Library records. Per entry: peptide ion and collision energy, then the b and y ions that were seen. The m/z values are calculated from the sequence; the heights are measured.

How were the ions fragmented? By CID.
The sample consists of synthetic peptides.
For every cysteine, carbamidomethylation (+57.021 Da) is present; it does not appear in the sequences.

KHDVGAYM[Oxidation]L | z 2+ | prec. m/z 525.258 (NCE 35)
BEGIN PEAKS
266.161 ... 8% b2+
269.143 ... 1% b5++
279.137 ... 17% y2+
381.188 ... 9% b3+
386.193 ... 5% b7++
442.201 ... 19% y3+
459.711 ... 100% b8++
461.210 ... 2% y8++
480.257 ... 22% b4+
513.238 ... 3% y4+
537.278 ... 3% b5+
570.259 ... 13% y5+
608.315 ... 18% b6+
669.328 ... 11% y6+
771.378 ... 30% b7+
784.355 ... 9% y7+
918.414 ... 4% b8+
921.413 ... 3% y8+
END PEAKS

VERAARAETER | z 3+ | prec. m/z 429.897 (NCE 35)
BEGIN PEAKS
175.119 ... 17% y1+
203.108 ... 1% y3++
229.118 ... 6% b2+
304.162 ... 2% y2+
342.201 ... 100% b6++
381.199 ... 1% y6++
385.219 ... 8% b3+
405.209 ... 16% y3+
416.717 ... 29% y7++
442.241 ... 10% b8++
452.236 ... 24% y8++
456.257 ... 6% b4+
492.765 ... 6% b9++
527.294 ... 8% b5+
530.286 ... 3% y9++
534.252 ... 7% y4+
557.286 ... 57% b10++
594.808 ... 1% y10++
605.289 ... 10% y5+
END PEAKS

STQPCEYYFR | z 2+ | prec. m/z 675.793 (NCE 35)
BEGIN PEAKS
189.087 ... 1% b2+
317.146 ... 3% b3+
322.187 ... 3% y2+
389.182 ... 1% y5++
414.198 ... 1% b4+
469.197 ... 1% y6++
485.251 ... 5% y3+
517.724 ... 10% y7++
574.229 ... 1% b5+
581.753 ... 23% y8++
632.277 ... 1% y9++
648.314 ... 6% y4+
703.272 ... 2% b6+
777.357 ... 2% y5+
866.335 ... 2% b7+
937.387 ... 2% y6+
1029.398 ... 2% b8+
1034.440 ... 100% y7+
1162.499 ... 2% y8+
1176.467 ... 1% b9+
1263.546 ... 1% y9+
END PEAKS

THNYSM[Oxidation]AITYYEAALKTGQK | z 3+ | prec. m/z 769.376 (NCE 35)
BEGIN PEAKS
239.114 ... 12% b2+
275.171 ... 1% y2+
281.171 ... 1% y5++
302.130 ... 1% b5++
332.193 ... 7% y3+
353.157 ... 6% b3+
373.232 ... 7% y7++
375.647 ... 2% b6++
408.751 ... 5% y8++
411.166 ... 7% b7++
433.241 ... 14% y4+
473.272 ... 5% y9++
516.220 ... 6% b4+
518.232 ... 3% b9++
554.803 ... 5% y10++
561.336 ... 16% y5+
603.252 ... 6% b5+
636.335 ... 10% y11++
674.420 ... 13% y6+
681.295 ... 8% b11++
686.859 ... 8% y12++
743.401 ... 21% y13++
745.457 ... 21% y7+
745.816 ... 21% b12++
750.288 ... 17% b6+
778.920 ... 2% y14++
781.335 ... 6% b13++
816.494 ... 17% y8+
816.854 ... 17% b14++
821.325 ... 6% b7+
852.437 ... 6% y15++
873.396 ... 5% b15++
895.953 ... 12% y16++
934.409 ... 9% b8+
937.443 ... 11% b16++
945.536 ... 16% y9+
977.485 ... 28% y17++
1016.478 ... 25% b18++
1034.506 ... 100% y18++
1035.456 ... 57% b9+
1103.036 ... 2% y19++
1108.600 ... 8% y10+
1198.520 ... 2% b10+
1271.663 ... 4% y11+
1372.711 ... 4% y12+
1485.795 ... 1% y13+
1490.626 ... 1% b12+
1556.832 ... 1% y14+
1632.700 ... 1% b14+
END PEAKS

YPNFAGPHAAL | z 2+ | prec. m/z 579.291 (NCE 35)
BEGIN PEAKS
203.139 ... 2% y2+
261.123 ... 7% b2+
274.176 ... 2% y3+
283.158 ... 1% y6++
375.166 ... 5% b3+
392.211 ... 1% y8++
411.235 ... 3% y4+
442.706 ... 39% b8++
449.233 ... 2% y9++
478.225 ... 72% b9++
497.759 ... 49% y10++
508.288 ... 7% y5+
513.743 ... 100% b10++
522.235 ... 33% b4+
565.309 ... 26% y6+
593.272 ... 5% b5+
636.346 ... 28% y7+
650.293 ... 3% b6+
747.346 ... 2% b7+
783.415 ... 11% y8+
884.405 ... 10% b8+
897.458 ... 17% y9+
955.442 ... 5% b9+
994.510 ... 3% y10+
1026.479 ... 2% b10+
END PEAKS

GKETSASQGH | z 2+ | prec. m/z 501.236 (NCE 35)
BEGIN PEAKS
186.124 ... 4% b2+
213.098 ... 5% y2+
287.645 ... 1% b6++
315.166 ... 5% b3+
331.161 ... 1% b7++
341.157 ... 1% y3+
395.190 ... 2% b8++
416.214 ... 4% b4+
423.701 ... 100% b9++
428.189 ... 6% y4+
472.725 ... 1% y9++
574.283 ... 4% b6+
586.258 ... 6% y6+
661.315 ... 1% b7+
687.306 ... 13% y7+
816.348 ... 18% y8+
846.395 ... 4% b9+
END PEAKS

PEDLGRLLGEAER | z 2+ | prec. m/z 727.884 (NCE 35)
BEGIN PEAKS
227.103 ... 1% b2+
304.162 ... 1% y2+
334.672 ... 1% b6++
342.130 ... 4% b3+
375.199 ... 12% y3+
391.214 ... 1% b7++
394.219 ... 1% y7++
447.756 ... 1% b8++
455.214 ... 1% b4+
472.270 ... 1% y8++
476.267 ... 1% b9++
500.780 ... 2% y9++
504.241 ... 1% y4+
512.235 ... 1% b5+
540.788 ... 1% b10++
557.322 ... 100% y10++
561.263 ... 7% y5+
576.306 ... 1% b11++
614.836 ... 35% y11++
668.336 ... 4% b6+
674.347 ... 6% y6+
781.420 ... 2% b7+
787.431 ... 9% y7+
894.504 ... 4% b8+
943.532 ... 1% y8+
951.526 ... 2% b9+
1000.553 ... 1% y9+
1080.568 ... 13% b10+
1113.637 ... 1% y10+
1151.605 ... 2% b11+
1228.664 ... 1% y11+
1280.648 ... 13% b12+
END PEAKS

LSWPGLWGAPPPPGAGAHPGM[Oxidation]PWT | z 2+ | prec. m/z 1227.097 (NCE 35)
BEGIN PEAKS
387.203 ... 1% b3+
403.198 ... 1% y3+
484.255 ... 1% b4+
541.277 ... 3% b5+
550.233 ... 1% y4+
607.254 ... 2% y5+
646.298 ... 1% y13++
654.361 ... 3% b6+
694.824 ... 2% y14++
704.307 ... 2% y6+
743.351 ... 4% y15++
807.380 ... 2% y17++
840.440 ... 5% b7+
841.366 ... 4% y7+
875.447 ... 2% b18++
897.462 ... 3% b8+
900.420 ... 4% y18++
912.403 ... 3% y8+
923.973 ... 6% b19++
952.484 ... 4% b20++
968.499 ... 23% b9+
969.425 ... 13% y9+
985.473 ... 3% y20++
1026.001 ... 6% b21++
1033.999 ... 25% y21++
1040.462 ... 7% y10+
1065.552 ... 7% b10+
1074.528 ... 4% b22++
1097.483 ... 4% y11+
1127.039 ... 16% y22++
1162.604 ... 17% b11+
1167.568 ... 12% b23++
1170.555 ... 8% y23++
1259.657 ... 2% b12+
1291.589 ... 7% y13+
1356.710 ... 2% b13+
1388.642 ... 6% y14+
1413.731 ... 2% b14+
1484.769 ... 4% b15+
1485.694 ... 100% y15+
1541.790 ... 1% b16+
1556.731 ... 5% y16+
1612.827 ... 2% b17+
1613.753 ... 14% y17+
1749.886 ... 2% b18+
1799.832 ... 4% y18+
1846.939 ... 1% b19+
1903.960 ... 1% b20+
1969.938 ... 1% y20+
END PEAKS

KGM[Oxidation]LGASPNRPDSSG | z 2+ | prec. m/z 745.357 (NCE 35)
BEGIN PEAKS
250.103 ... 1% y3+
331.171 ... 1% b7++
333.159 ... 1% b3+
415.194 ... 2% y8++
446.243 ... 7% b4+
462.183 ... 12% y5+
494.228 ... 3% y10++
503.265 ... 3% b5+
514.769 ... 4% b10++
563.295 ... 12% b11++
574.302 ... 9% b6+
579.281 ... 11% y12++
618.284 ... 13% y6+
620.809 ... 100% b12++
652.799 ... 19% y13++
661.334 ... 25% b7+
664.325 ... 18% b13++
681.309 ... 24% y14++
732.327 ... 5% y7+
758.387 ... 6% b8+
829.380 ... 59% y8+
872.429 ... 7% b9+
916.412 ... 31% y9+
987.449 ... 11% y10+
1028.531 ... 10% b10+
1044.470 ... 42% y11+
1125.583 ... 2% b11+
1157.555 ... 14% y12+
1240.610 ... 1% b12+
1304.590 ... 3% y13+
1327.642 ... 1% b13+
1361.611 ... 18% y14+
END PEAKS

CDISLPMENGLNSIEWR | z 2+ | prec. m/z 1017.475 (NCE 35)
BEGIN PEAKS
361.198 ... 10% y2+
389.149 ... 5% b3+
476.181 ... 5% b4+
490.241 ... 18% y3+
589.265 ... 19% b5+
603.325 ... 5% y4+
674.819 ... 1% y11++
686.318 ... 1% b6+
690.357 ... 11% y5+
804.400 ... 13% y6+
817.358 ... 2% b7+
879.946 ... 3% y15++
917.484 ... 2% y7+
946.401 ... 3% b8+
974.505 ... 13% y8+
1060.444 ... 1% b9+
1088.548 ... 10% y9+
1117.465 ... 1% b10+
1217.591 ... 6% y10+
1230.549 ... 3% b11+
1344.592 ... 1% b12+
1348.631 ... 1% y11+
1431.624 ... 1% b13+
1445.684 ... 100% y12+
1544.708 ... 3% b14+
1558.768 ... 4% y13+
1645.800 ... 5% y14+
1673.751 ... 2% b15+
1859.830 ... 1% b16+
END PEAKS